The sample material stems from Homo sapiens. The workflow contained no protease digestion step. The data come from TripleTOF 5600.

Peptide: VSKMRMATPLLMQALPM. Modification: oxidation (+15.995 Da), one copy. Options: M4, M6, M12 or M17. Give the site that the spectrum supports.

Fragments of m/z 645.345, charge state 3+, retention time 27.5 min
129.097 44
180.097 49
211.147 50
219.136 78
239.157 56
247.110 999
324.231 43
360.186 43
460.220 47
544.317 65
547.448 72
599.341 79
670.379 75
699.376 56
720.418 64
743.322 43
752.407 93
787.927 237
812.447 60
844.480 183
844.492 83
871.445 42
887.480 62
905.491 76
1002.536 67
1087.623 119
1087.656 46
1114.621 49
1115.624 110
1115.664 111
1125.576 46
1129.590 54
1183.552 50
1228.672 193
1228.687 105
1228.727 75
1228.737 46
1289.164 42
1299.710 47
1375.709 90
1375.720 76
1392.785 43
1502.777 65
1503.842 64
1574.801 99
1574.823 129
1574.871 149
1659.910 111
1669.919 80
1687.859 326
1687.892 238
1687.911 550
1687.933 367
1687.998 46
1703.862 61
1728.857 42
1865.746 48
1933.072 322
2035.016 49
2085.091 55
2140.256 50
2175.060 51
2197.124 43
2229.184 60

Supporting ion data: y2 at 247.110, b14²⁺ at 787.927 and b15 at 1687.911. Fit: M12, not M17. b8 at 905.491, b10 at 1115.624 and b11 at 1228.687: consistent with M12, not with M6. The signal assigned to b8 at 905.491, b10 at 1115.624 and b11 at 1228.687 is compatible with M12 and not with M4. The peptide is VSKMRMATPLLM(ox)QALPM, with the modification on M12.

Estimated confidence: almost certain, 99%
Annotated peaks:
| m/z | ion |
|---|---|
| 247.11 | y2 |
| 360.19 | y3 |
| 905.49 | b8 |
| 1002.54 | b9 |
| 1115.62 | b10 |
| 1228.69 | b11 |
| 1375.72 | b12 |
| 1503.84 | b13 |
| 752.41 | b13²⁺ |
| 1574.82 | b14 |
| 787.93 | b14²⁺ |
| 1687.91 | b15 |
| 844.48 | b15²⁺ |
| 887.48 | b8-H2O |
| 1669.92 | b15-H2O |
| 1087.62 | a10 |
| 211.15 | int(PL) |
| 324.23 | int(PLL) |